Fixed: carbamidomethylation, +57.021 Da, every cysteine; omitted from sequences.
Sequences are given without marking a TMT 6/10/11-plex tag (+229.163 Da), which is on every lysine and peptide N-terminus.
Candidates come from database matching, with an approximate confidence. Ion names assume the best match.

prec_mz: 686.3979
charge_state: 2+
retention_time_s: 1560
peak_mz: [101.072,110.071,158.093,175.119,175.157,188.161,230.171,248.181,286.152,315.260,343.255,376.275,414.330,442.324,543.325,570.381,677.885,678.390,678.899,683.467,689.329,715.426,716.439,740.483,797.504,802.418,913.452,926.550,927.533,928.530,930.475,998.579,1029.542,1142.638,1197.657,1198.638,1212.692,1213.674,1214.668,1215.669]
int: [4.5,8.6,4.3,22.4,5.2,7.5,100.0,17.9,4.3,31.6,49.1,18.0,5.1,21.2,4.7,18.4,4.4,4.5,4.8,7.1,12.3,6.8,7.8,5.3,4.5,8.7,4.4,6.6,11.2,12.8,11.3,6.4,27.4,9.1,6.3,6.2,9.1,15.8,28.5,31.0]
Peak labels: 101.07 (imm Q) | 158.09 (y1-NH3) | 175.12 (y1) | 230.17 (whole tag) | 286.15 (y2-NH3) | 315.26 (a1) | 343.26 (b1) | 414.33 (a2) | 442.32 (b2) | 570.38 (b3) | 677.89 (p-NH3 2+) | 678.39 (p-NH3 2+ iso1) | 683.47 (b4) | 689.33 (y7) | 740.48 (b5) | 797.50 (b6) | 802.42 (y8) | 913.45 (y9-NH3) | 930.48 (y9) | 998.58 (b8) | 1029.54 (y10) | 1197.66 (b10)
Hits:
#1 IVQLGGSNAQR, confident, 99%
Mods: only the fixed ones
Mass error: -1.5 ppm
Matched intensity: 63%
Backbone bonds with an ion: 8 of 10
From protein: Tetratricopeptide repeat protein 38 (TTC38, Q5R3I4)
Location: 405-415
Protein's organism: Homo sapiens
Observed mass: 1370.781 Da

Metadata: The sample originates from Homo sapiens. Experimental condition: run type: fraction series; material: synovial tissue; mixed groups: rheumatoid arthritis pools and osteoarthritis pools; extract: high pH reversed-phase peptide fraction. Digestion: trypsin. MS/MS on Q Exactive, fragmentation by HCD.